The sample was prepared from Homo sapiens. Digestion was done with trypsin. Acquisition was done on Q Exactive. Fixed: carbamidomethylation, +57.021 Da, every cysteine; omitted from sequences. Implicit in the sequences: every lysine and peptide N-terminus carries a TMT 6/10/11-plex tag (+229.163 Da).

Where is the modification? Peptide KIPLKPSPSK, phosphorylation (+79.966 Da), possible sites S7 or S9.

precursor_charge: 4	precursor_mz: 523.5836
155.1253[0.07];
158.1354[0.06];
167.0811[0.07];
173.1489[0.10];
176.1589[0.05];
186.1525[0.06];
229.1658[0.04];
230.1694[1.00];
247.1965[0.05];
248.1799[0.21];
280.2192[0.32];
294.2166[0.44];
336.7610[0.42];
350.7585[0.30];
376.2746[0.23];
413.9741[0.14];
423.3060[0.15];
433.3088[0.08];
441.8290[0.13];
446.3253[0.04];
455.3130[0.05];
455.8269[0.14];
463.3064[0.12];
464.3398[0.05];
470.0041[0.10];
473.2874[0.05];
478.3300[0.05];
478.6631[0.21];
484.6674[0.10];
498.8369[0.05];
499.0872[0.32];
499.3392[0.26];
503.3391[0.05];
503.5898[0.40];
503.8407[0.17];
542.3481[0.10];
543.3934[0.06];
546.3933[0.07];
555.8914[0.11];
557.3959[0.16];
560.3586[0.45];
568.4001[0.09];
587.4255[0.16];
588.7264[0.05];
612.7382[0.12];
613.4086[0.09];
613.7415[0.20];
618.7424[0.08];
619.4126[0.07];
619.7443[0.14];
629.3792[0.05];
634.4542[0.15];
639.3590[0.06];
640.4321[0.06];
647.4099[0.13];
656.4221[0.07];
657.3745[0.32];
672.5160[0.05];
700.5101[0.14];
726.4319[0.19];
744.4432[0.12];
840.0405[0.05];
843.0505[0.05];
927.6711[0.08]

KIPLKPS(ph)PSK, modified at S7. For y2 at 463.3064 and y3 at 560.3586, S7 gives a match and placement on S9 gives none.

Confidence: secure, 99%
Peaks accounted for: whole tag = 230.17, y3 = 560.36, b1++ = 294.22, precursor-H3PO4++++ = 499.09, b2++ = 350.76, precursor-H3PO4++++ 13C = 499.34, y1 = 376.27, y5-H3PO4 = 726.43, b1 = 587.43, b5++ = 634.45, b5+++ = 423.31, b4++ = 455.83, b2 = 700.51, y8-H3PO4++ = 647.41, y2 = 463.31, y3-H2O = 542.35, int. PLK = 568.40, y7-NH3++ = 639.36, y4-H3PO4 = 629.38, a2 = 672.52